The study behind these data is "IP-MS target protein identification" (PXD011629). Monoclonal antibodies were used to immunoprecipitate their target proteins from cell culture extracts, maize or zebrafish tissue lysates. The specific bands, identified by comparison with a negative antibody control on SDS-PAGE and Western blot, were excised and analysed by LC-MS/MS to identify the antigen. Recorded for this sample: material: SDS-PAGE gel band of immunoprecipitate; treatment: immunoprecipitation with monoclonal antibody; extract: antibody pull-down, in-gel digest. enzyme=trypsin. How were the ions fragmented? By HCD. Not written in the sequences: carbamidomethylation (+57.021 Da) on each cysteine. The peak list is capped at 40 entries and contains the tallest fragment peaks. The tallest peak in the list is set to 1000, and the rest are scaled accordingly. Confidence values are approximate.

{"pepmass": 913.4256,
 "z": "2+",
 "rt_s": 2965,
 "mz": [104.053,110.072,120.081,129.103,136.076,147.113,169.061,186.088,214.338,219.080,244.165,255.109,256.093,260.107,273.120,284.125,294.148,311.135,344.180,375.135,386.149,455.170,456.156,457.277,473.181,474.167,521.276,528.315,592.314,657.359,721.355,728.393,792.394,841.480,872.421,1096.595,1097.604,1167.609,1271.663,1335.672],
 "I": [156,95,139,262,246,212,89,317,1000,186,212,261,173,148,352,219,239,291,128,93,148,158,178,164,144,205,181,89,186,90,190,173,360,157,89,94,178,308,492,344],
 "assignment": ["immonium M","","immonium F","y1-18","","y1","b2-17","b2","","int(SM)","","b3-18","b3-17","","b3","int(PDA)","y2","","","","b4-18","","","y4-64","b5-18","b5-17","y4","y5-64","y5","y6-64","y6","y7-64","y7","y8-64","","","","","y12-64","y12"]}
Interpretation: QGSMSPDAFLAEANLM(+15.99)K - 0.99
Mods: oxidation on M16
Elemental formula: C77H124N20O27S2
Precursor error: -1.1 ppm
Precursor neutral mass: 1824.837 Da
Order not shown by the fragments: Q1-G2, M4-S5, P6-L10, N14-L15